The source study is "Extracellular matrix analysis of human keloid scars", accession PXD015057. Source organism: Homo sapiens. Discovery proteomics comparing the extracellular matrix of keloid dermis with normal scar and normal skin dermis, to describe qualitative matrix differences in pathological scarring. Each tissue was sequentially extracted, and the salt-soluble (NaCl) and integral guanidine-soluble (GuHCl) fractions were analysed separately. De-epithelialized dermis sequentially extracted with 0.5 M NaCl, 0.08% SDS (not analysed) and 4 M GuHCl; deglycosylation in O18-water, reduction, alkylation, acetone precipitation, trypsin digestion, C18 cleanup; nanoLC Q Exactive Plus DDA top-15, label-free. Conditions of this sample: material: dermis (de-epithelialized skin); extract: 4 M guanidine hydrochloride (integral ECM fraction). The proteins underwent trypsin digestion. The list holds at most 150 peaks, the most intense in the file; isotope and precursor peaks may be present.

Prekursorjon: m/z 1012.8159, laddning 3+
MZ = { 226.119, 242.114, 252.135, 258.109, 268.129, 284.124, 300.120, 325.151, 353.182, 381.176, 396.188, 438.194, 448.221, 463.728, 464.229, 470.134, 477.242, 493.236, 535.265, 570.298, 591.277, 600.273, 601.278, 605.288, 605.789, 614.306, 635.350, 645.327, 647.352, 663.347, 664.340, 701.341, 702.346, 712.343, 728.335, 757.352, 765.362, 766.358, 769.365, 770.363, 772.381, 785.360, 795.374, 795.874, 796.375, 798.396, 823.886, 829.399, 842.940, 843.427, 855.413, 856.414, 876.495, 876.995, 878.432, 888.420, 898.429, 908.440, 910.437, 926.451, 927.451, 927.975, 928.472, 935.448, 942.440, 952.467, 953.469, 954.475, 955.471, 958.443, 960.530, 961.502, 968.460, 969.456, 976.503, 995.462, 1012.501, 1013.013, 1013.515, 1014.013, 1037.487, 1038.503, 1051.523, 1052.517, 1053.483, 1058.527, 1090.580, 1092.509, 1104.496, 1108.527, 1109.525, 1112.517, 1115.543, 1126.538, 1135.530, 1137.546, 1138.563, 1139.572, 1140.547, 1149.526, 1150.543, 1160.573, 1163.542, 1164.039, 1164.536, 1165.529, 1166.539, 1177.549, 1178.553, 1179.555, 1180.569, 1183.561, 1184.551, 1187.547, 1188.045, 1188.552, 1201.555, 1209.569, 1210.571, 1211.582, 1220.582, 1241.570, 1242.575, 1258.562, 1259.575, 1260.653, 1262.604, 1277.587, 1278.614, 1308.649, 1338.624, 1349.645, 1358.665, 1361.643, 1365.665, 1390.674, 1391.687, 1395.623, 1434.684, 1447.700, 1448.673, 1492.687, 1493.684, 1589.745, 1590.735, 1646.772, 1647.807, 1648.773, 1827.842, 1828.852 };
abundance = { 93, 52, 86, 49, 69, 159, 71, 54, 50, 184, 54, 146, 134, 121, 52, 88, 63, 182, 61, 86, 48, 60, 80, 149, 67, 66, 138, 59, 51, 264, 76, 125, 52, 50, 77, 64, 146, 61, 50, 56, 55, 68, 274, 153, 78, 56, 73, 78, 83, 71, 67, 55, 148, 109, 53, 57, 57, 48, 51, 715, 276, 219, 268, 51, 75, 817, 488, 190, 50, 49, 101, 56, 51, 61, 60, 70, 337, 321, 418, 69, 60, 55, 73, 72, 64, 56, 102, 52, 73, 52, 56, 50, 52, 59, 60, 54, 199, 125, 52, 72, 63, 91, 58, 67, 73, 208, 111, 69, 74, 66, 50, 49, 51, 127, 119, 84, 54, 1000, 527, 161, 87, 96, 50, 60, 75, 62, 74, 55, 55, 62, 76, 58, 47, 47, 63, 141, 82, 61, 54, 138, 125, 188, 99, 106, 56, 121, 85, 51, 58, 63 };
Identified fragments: {"614.306": "y6", "701.341": "y7", "772.381": "y8", "829.399": "y9", "926.451": "y10", "463.728": "y10++", "1112.517": "y12", "1209.569": "y13", "605.288": "y13++", "1338.624": "y14", "1395.623": "y15", "1492.687": "y16", "1589.745": "y17", "795.374": "y17++", "1646.772": "y18", "823.886": "y18++", "1187.547": "y25++", "663.347": "b8", "1058.527": "b12", "1115.543": "b13", "1262.604": "b14", "1390.674": "b15", "1447.700": "b16", "908.440": "y10-H2O", "1037.487": "y11-H2O", "1178.553": "y25-H2O++", "635.350": "a8", "226.119": "int(PGA)", "242.114": "int(GAP(ox))", "252.135": "int(GPP)", "268.129": "int(P(ox)GP)", "284.124": "int(PGE)", "381.176": "int(PPGE)", "396.188": "int(P(ox)GPQ)", "464.229": "y10++ M+1", "605.789": "y13++ M+1", "702.346": "y7 M+1", "795.874": "y17++ M+1", "796.375": "y17++ M+2", "927.451": "y10 M+1", "1188.045": "y25++ M+1", "1188.552": "y25++ M+2", "1210.571": "y13 M+1", "1211.582": "y13 M+2", "1391.687": "b15 M+1", "1493.684": "y16 M+1", "1590.735": "y17 M+1"}
Peptide call: GLP(ox)GPPGAP(ox)GPQGFQGPPGEPGEPGASGPMGPR [very low, 15%]; or GLPGPP(ox)GAP(ox)GPQGFQGPPGEPGEPGASGPMGPR [very low, 15%]
Precursor neutral mass: 3035.426 Da